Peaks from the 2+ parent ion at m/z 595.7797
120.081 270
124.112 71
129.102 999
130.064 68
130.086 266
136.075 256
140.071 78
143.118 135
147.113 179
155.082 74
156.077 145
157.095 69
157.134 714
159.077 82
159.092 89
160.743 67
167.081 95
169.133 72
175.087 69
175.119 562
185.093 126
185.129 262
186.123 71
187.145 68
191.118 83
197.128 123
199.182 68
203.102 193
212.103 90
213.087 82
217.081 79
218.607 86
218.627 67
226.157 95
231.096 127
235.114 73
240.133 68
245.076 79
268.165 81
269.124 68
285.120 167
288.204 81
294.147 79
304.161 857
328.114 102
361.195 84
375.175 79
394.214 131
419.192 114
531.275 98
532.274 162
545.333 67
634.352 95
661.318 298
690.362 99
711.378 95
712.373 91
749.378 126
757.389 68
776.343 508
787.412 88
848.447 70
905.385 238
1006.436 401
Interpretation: ALTEDEIDER, probability 0.99
PTMs: none
Formula: C48H79N13O22
Calculated monoisotopic mass: 1189.5463 Da
Error: -1.2 ppm
Order not fixed by the main ion series: A1-L2
Interpreted peaks: 157.134 is a2, 175.119 is y1, 185.129 is b2, 268.165 is b3-H2O, 304.161 is y2, 419.192 is y3, 532.274 is y4, 661.318 is y5, 776.343 is y6, 905.385 is y7, 1006.436 is y8

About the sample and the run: The sample: material: conidial surface peptides (trypsin shaving); medium: potato dextrose agar. Protease: trypsin. Spectra from Q Exactive HF.